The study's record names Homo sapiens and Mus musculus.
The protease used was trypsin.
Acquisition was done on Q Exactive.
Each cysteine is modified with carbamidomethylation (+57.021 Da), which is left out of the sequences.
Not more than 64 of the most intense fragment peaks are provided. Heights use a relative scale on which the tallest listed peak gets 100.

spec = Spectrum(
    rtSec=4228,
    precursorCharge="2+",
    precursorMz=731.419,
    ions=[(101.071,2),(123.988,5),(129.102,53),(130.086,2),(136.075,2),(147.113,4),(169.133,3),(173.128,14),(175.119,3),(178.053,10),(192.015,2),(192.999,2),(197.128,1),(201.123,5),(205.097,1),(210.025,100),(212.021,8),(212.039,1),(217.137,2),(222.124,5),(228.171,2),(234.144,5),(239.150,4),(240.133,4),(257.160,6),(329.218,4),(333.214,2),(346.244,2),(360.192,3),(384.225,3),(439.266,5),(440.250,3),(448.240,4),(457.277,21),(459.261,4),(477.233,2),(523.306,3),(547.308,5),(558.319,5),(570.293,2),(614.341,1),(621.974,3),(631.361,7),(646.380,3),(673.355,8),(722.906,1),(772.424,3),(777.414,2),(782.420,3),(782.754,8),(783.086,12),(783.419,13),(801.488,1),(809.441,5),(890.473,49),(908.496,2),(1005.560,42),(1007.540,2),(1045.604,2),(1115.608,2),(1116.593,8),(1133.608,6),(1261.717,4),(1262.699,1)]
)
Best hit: TVKQPVYVVDVSK [99%]
Modified residues: none; Molecular formula: C67H112N16O20; Calculated mass: 1460.8239 Da; Intensity explained: 45%; Source protein: NADH dehydrogenase [ubiquinone] 1 alpha subcomplex subunit 9, mitochondrial (NDUFA9, Q16795); Taxon: Homo sapiens; Order not fixed by the main ion series: T1-V2, P5-V6
Peak assignments: y1-H2O+ (129.10) | y9+ (1005.56) | b4+ (457.28) | a2+ (173.13) | int. PVYVVD (673.36) | y10-NH3+ (1116.59) | y11++ (631.36) | y10+ (1133.61) | b2+ (201.12) | y7+ (809.44) | b4-H2O+ (439.27) | y2+ (234.14) | y5+ (547.31) | y4+ (448.24) | int. PVYV (459.26) | y1+ (147.11) | b3+ (329.22) | y11+ (1261.72) | y6+ (646.38) | b4-NH3+ (440.25) | int. PVY (360.19) | y3+ (333.21) | int. YVVD (477.23) | y10-H2O+ (1115.61) | y1-NH3+ (130.09) | imm. Q (101.07) | imm. Y (136.08) | precursor-NH3++ (722.91)